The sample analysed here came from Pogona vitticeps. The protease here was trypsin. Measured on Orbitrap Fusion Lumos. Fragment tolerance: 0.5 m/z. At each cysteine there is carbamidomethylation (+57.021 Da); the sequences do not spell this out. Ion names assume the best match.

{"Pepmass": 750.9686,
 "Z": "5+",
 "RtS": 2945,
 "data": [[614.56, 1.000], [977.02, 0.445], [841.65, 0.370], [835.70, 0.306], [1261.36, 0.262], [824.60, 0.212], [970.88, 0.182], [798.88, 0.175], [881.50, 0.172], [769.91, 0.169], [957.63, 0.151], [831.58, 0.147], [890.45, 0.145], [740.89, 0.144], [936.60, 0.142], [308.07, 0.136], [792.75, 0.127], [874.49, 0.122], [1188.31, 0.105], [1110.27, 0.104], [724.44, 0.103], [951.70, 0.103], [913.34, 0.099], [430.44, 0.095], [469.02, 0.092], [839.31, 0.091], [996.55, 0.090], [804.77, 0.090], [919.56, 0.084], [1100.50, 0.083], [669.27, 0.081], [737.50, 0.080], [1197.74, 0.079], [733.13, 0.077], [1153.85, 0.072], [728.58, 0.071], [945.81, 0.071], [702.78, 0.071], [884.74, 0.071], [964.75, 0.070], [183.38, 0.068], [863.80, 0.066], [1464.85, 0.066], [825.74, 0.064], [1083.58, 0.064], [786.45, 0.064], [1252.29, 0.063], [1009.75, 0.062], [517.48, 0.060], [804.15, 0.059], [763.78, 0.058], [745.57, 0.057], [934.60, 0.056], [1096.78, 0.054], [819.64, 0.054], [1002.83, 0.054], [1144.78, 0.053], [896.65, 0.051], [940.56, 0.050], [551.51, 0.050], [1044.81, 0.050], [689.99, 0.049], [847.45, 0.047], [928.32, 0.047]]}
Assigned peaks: 430.44 [y4]; 517.48 [y5 +S]; 614.56 [y6 +P]; 308.07 [y6^2]; 824.60 [y8 +PI]; 881.50 [y9 +G]; 996.55 [y10 +D]; 737.50 [b7]; 874.49 [b8 +H]; 1100.50 [b10 +PE]; 1197.74 [b11 +P]; 724.44 [b13^2 +LH]; 896.65 [b16^2 +TSR]; 1110.27 [b20^2]; 1153.85 [b21^2 +S]; 798.88 [b22^3 +S]; 1261.36 [b23^2 +Q]; 890.45 [b24^3 +F]; 919.56 [b25^3 +S]; 957.63 [b26^3 +D]; 1044.81 [b19-H2O^2]; 1188.31 [b22-H2O^2]; 1252.29 [b23-H2O^2]; 825.74 [y8 M+1]
Interpretation: MSTKSSDHPEPLHTSRINSISSQFSDGPIPSPSAR
Match probability: 0.99
Modified residues: none | Elemental formula: C158H252N48O56S | Monoisotopic mass: 3749.8068 Da | Share of listed intensity explained: 47% | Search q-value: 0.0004 | From protein: Receptor-type tyrosine-protein phosphatase N2 (PTPRN2, A0ABM5GMW9) | Location: 727-761 | Measured neutral mass: 3749.807 Da